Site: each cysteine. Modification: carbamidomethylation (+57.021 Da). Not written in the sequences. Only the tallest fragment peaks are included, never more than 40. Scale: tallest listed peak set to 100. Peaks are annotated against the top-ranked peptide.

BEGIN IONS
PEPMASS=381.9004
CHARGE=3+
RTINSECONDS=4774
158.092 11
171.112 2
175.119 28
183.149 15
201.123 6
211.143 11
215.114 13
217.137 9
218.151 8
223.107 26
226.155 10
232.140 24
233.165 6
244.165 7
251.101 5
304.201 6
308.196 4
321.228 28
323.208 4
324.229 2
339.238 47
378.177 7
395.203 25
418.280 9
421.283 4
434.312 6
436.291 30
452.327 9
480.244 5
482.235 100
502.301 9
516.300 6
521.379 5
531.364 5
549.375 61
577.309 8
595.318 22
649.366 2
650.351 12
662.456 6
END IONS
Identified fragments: y1 (175.119) | y2 (232.140) | y3 (395.203) | y4 (482.235) | y5 (595.318) | b2 (226.155) | b3 (339.238) | b4 (436.291) | b5 (549.375) | b6 (662.456) | y1-NH3 (158.092) | y2-NH3 (215.114) | y3-NH3 (378.177) | y5-H2O (577.309) | b3-H2O (321.228) | b4-H2O (418.280) | b5-H2O (531.364) | a5 (521.379) | int(PL-CO) (183.149) | int(LS) (201.123) | int(PL) (211.143) | int(SY-CO) (223.107) | int(SY) (251.101) | int(PLP) (308.196) | int(LPL) (324.229) | int(PLPL) (421.283)
Top candidate: KPLPLLSYGR
Confidence: 99%
Lower-ranked matches: -
PTMs: none
Bond coverage: 8 of 9
Protein: Transcriptional regulator, LysR family (SPO3779, Q5LLY6)
Taxon: Ruegeria pomeroyi
Residues the ladder does not order: K1-P2

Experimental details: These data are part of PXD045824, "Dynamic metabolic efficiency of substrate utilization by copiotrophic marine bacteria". The study's record names Alteromonas macleodii and Ruegeria pomeroyi DSS-3. Recorded for this sample: strain: DSS-3; material: cells; medium: acetate. Protease: trypsin. The mass spectrometer was Orbitrap Fusion.